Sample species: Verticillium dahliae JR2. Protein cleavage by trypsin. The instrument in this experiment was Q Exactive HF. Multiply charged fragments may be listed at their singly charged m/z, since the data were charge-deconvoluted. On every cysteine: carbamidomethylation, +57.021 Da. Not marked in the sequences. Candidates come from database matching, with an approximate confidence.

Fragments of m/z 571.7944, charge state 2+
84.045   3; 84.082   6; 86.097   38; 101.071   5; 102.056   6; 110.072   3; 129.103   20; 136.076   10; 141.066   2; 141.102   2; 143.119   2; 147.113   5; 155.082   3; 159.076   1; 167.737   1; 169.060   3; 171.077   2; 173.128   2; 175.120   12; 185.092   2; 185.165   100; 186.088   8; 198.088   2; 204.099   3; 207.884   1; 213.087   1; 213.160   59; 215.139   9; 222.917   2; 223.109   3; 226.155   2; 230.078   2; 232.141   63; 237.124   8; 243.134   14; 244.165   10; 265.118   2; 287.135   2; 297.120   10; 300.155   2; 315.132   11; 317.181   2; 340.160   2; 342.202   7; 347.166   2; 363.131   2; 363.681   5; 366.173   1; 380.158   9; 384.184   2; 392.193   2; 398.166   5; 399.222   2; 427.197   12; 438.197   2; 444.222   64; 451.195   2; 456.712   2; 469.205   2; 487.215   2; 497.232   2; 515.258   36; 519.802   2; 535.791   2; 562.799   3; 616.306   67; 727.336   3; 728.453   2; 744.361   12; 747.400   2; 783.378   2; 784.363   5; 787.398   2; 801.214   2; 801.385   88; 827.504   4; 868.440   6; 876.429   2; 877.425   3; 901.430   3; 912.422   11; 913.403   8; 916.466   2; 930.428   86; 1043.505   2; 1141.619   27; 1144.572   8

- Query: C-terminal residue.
  Arginine, R.

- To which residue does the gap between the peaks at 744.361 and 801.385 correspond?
  The gap equals 57.024 and corresponds to glycine (G), which has a residue mass of 57.021.

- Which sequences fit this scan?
  VLEGQTAPDGR
Match confidence: very high, 99%

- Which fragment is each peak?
  * 84.045 = imm E-H2O
* 86.097 = imm L/I
* 101.071 = imm Q
* 102.056 = imm E
* 175.120 = y1
* 185.092 = int(PD-CO)
* 185.165 = a2
* 186.088 = int(GQ)
* 213.087 = int(PD)
* 213.160 = b2
* 215.139 = int(LE-CO)
* 232.141 = y2
* 243.134 = int(LE)
* 287.135 = int(GQT)
* 297.120 = int(EGQ-H2O)
* 300.155 = int(LEG)
* 315.132 = int(EGQ)
* 342.202 = b3
* 347.166 = y3
* 363.681 = y7-H2O^2+
* 392.193 = y8-H2O^2+
* 399.222 = b4
* 427.197 = y4-NH3
* 444.222 = y4
* 456.712 = y9-H2O^2+
* 515.258 = y5
* 616.306 = y6
* 727.336 = y7-NH3
* 744.361 = y7
* 783.378 = y8-H2O
* 784.363 = y8-NH3
* 801.385 = y8
* 912.422 = y9-H2O
* 913.403 = y9-NH3
* 930.428 = y9
* 1043.505 = y10

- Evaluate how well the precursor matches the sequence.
  Calculated m/z: 571.7937; error: +1.3 ppm.

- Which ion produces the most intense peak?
  The ion a2 gives the peak at m/z 185.165; it corresponds to the first 2 residues (VL), charge 1+, minus CO.

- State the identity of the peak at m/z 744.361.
  m/z 744.361 represents y7, namely the last 7 residues (QTAPDGR), charge 1+.